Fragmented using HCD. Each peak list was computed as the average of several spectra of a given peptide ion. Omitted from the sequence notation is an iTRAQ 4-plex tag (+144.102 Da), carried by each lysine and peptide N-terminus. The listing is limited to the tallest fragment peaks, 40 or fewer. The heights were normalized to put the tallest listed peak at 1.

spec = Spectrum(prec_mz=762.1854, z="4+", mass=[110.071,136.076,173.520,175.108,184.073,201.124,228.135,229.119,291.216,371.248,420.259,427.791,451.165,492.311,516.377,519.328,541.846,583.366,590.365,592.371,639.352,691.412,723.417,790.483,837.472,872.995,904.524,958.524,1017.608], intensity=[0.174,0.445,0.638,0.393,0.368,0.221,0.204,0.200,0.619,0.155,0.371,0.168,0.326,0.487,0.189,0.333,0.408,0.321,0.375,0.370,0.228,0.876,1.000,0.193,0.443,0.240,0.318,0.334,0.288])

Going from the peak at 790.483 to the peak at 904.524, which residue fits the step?
Taking the difference yields 114.041, in agreement with asparagine (N), residue mass 114.043.

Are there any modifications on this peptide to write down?
Modifications to report: none.

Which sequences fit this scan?
KVPQIEVTFDIDANGILNVTAVEK (confident)

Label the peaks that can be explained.
b10++ 723.42 | y5 691.41 | y1 291.22 | b6++ 492.31 | b12++ 837.47 | b7++ 541.85 | y4 590.37 | y2 420.26 | b8++ 592.37 | b15++ 958.52 | y3 519.33 | b8-H2O++ 583.37 | y7 904.52 | y8 1017.61 | b13++ 873.00 | int(VT) 201.12 | int(LN) 228.14 | int(EV) 229.12 | y6 790.48 | b2 516.38 | b5++ 427.79 | b4++ 371.25

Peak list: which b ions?
b2, b4, b5, b6, b7, b8, b10, b12, b13 and b15.

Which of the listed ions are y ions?
y1, y2, y3, y4, y5, y6, y7 and y8.